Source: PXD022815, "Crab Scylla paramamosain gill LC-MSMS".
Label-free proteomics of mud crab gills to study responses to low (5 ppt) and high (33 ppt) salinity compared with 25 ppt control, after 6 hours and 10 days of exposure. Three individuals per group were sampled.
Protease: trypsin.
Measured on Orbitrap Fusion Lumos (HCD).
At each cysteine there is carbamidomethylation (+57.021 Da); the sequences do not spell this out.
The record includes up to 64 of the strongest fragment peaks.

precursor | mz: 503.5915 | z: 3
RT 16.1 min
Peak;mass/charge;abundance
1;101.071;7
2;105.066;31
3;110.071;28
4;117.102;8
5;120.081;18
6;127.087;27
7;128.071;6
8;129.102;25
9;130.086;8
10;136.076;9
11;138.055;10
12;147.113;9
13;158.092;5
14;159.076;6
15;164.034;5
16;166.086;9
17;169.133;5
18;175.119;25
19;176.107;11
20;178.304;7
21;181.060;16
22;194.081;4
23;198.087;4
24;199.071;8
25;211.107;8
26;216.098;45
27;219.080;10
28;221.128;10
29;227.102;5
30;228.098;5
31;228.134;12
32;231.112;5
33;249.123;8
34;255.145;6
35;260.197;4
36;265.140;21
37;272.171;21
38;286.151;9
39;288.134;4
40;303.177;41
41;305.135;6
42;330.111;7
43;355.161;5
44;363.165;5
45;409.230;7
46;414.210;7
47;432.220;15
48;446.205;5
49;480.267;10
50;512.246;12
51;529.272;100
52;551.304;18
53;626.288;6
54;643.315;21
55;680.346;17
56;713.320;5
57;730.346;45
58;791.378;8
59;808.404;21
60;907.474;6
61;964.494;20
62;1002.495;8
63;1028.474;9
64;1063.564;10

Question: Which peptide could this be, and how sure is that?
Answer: VQAM[+15.9949]VGVQEAAHPR
Estimated confidence: 99%

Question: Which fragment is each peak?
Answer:
- 175.119: y1
- 272.171: y2
- 409.230: y3
- 480.267: y4
- 551.304: y5
- 680.346: y6
- 808.404: y7
- 907.474: y8
- 964.494: y9
- 1063.564: y10
- 228.134: b2
- 446.205: b4
- 158.092: y1-NH3
- 255.145: y2-NH3
- 791.378: y7-NH3
- 211.107: b2-NH3
- 101.071: Imm-Q
- 110.071: Imm-H

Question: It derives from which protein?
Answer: S1 motif domain-containing protein (O3P69_003264, A0AAW0UK70), residues 27 to 40.